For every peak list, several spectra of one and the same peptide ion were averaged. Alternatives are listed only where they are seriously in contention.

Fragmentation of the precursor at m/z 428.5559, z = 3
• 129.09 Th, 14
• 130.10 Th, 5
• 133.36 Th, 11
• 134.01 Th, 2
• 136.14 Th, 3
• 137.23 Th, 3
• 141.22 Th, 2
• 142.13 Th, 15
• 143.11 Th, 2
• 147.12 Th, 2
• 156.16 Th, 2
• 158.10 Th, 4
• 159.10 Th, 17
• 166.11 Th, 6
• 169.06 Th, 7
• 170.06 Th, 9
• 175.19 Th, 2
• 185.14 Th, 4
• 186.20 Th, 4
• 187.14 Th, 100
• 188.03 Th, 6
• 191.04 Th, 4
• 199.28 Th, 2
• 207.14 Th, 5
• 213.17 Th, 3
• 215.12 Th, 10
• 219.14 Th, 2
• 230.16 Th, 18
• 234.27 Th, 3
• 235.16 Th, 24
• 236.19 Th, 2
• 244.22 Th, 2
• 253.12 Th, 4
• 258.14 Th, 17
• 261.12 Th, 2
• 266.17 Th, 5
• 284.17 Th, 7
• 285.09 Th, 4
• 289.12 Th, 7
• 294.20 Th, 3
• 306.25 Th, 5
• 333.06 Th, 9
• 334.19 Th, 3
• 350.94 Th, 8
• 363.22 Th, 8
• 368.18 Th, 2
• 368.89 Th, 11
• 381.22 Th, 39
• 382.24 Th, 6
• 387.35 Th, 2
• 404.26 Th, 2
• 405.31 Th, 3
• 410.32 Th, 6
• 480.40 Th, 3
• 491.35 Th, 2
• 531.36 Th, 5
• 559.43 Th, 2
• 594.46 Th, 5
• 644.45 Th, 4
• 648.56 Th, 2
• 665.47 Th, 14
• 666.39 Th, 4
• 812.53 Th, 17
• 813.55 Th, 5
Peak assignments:
m/z 129.09: y1-H2O
m/z 147.12: y1
m/z 159.10: imm. W
m/z 187.14: a2
m/z 215.12: b2
m/z 258.14: a3
m/z 284.17: y2
m/z 333.06: y6^2
m/z 363.22: y3-H2O
m/z 381.22: y3
m/z 382.24: y3 13C
m/z 480.40: y4
m/z 594.46: y5
m/z 665.47: y6
m/z 666.39: y6 13C
m/z 812.53: y7
m/z 813.55: y7 13C
Proposed sequence: DVAWFANVPHK
Est. probability: 99%
Modifications: none | Chemical formula: C61H86N16O15 | Intensity explained: 54% | Cleavages seen: 8 of 10 | Residues whose order the peaks leave open: D1-V2, A3-W4

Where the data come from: Species of origin: Zea mays. MS/MS fragmentation: HCD. Expect fragment mass errors of up to 0.5 m/z.